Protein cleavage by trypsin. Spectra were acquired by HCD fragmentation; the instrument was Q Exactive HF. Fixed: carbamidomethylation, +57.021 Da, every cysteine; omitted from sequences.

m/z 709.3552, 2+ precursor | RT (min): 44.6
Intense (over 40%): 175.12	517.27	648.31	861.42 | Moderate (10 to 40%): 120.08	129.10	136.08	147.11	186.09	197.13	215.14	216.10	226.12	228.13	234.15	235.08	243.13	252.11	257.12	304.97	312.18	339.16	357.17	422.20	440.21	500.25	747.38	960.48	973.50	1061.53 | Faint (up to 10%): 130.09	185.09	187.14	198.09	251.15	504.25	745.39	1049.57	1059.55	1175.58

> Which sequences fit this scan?
* ELNTVNVMPSASR (near certain)

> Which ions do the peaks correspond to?
y8 at 861.42, y5 at 517.27, y6 at 648.31, y1 at 175.12, a2 at 215.14, y8-H2O^2+ at 422.20, y9 at 960.48, y7 at 747.38, b4-H2O at 440.21, int. NT at 216.10, y10 at 1061.53, b3-H2O at 339.16, b2 at 243.13, y5-NH3 at 500.25, b3 at 357.17, int. LN at 228.13, int. NT-H2O at 198.09, y11 at 1175.58, int. PS at 185.09